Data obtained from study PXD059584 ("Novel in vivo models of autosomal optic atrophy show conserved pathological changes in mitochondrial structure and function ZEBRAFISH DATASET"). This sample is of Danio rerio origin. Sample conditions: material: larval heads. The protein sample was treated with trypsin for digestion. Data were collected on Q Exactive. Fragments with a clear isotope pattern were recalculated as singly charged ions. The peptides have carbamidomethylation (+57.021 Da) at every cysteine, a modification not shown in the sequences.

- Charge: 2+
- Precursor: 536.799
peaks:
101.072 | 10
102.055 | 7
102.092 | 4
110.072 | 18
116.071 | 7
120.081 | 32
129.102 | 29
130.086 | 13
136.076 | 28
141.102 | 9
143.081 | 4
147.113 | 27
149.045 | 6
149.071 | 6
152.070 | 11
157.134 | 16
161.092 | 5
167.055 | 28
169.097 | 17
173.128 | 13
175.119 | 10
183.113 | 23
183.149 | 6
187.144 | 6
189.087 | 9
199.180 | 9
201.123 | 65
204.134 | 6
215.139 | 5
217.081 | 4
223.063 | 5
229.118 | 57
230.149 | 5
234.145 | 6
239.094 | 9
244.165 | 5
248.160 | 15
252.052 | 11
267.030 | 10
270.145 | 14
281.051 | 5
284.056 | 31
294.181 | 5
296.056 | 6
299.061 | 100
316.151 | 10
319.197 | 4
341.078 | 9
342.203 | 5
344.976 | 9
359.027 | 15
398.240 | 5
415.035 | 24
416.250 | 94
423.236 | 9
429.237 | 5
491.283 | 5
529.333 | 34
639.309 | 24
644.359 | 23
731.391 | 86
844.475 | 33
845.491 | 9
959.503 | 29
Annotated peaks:
* 147.113 = y1
* 248.160 = y2
* 319.197 = y3
* 416.250 = y4
* 529.333 = y5
* 644.359 = y6
* 731.391 = y7
* 844.475 = y8
* 959.503 = y9
* 229.118 = b2
* 342.203 = b3
* 429.237 = b4
* 129.102 = y1-H2O
* 130.086 = y1-NH3
* 230.149 = y2-H2O
* 398.240 = y4-H2O
* 201.123 = a2
* 141.102 = internal PA-CO
* 169.097 = internal PA
* 270.145 = internal PAT
* 316.151 = internal DIS
Peptide call: LDISDLPATK
ID confidence: secure, 99%
Competing matches: none
Modified residues: none
Formula: C47H81N11O17
Bonds covered: 9 of 9
Organism: Danio rerio
Measured neutral mass: 1071.583 Da